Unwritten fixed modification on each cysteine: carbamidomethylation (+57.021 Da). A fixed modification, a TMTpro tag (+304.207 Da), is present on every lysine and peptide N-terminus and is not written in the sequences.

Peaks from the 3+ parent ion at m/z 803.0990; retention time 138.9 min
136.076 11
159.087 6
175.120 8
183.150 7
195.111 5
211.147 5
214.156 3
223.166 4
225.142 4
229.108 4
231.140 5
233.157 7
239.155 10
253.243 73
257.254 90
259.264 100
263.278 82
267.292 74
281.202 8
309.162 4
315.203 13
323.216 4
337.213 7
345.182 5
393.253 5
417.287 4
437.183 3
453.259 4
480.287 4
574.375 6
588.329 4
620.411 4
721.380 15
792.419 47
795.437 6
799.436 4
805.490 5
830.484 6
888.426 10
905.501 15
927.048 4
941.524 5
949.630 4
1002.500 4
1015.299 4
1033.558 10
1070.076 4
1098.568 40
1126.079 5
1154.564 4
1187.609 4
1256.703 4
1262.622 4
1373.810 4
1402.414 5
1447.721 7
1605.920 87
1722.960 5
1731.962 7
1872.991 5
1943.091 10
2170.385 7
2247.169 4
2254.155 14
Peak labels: 136.076 = Imm-Y, 175.120 = y1, 721.380 = b4, 792.419 = b5, 799.436 = y14-H2O++, 888.426 = y8, 905.501 = b6, 1033.558 = b7, 1098.568 = y10
Possible peptides:
1. IGMDALQIYPISQANANQR (confidence 0.90)
Molecular formula: C98[13C]7H172N28[15N]2O32S | Monoisotopic mass: 2406.2650 Da | Share of listed intensity explained: 17% | Backbone bonds with an ion: 7 of 18 | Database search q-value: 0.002 | Source protein: Pre-mRNA-splicing factor ATP-dependent RNA helicase PRP16 (Dhx38, G3HAH5) | Location: 835-853

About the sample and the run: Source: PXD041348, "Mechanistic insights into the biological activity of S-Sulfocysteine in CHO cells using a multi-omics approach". Taxon: Cricetulus griseus. Conditions of this sample: run type: fraction series; strain: CHO-K1 GS; material: cells; extract: tryptic peptides, high pH reversed-phase fraction; fraction: fraction 4. Digestion of the proteins employed trypsin. Acquisition instrument: timsTOF Pro.